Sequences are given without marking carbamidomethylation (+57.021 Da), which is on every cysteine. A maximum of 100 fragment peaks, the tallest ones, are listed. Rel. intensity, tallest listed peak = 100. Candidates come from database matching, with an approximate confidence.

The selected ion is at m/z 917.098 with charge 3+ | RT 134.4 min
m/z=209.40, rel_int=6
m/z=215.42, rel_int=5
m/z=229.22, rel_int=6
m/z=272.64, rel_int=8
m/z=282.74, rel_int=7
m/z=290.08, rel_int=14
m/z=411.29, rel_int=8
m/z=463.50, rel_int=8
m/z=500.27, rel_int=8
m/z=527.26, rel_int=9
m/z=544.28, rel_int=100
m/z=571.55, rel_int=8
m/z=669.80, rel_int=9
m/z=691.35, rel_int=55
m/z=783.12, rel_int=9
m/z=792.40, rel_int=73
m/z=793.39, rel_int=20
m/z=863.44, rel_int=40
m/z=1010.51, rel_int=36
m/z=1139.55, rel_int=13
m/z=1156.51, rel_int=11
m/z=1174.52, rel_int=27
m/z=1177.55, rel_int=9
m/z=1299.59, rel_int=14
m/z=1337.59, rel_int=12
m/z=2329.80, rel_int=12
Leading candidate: LSGLELEDEGMYICEFATFPTGNR, high, 90%
Matched intensity: 80%
Species: Mus musculus
Measured neutral mass: 2748.272 Da
Explained peaks: y5 = 544.28; y5(2+) = 272.64; y6 +F = 691.35; y7 +T = 792.40; y8 +A = 863.44; y9 +F = 1010.51; y10 +E = 1139.55; y11 +C = 1299.59; b5 = 500.27; b11 = 1174.52; b12 +Y = 1337.59; y5-NH3 = 527.26; b11-H2O = 1156.51; internal CE = 290.08

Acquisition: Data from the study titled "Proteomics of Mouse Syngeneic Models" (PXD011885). Sample from Mus musculus. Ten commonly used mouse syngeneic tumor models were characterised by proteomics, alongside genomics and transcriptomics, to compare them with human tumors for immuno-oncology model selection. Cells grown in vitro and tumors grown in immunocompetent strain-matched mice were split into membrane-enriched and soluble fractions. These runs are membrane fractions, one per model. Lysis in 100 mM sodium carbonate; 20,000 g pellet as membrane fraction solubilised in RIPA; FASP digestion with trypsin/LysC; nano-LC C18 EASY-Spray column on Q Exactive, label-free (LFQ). Sample conditions: strain: F9; tumor type: teratocarcinoma; extract: membrane-enriched fraction. Protease: trypsin. Mass spectrometer Q Exactive, fragmentation HCD.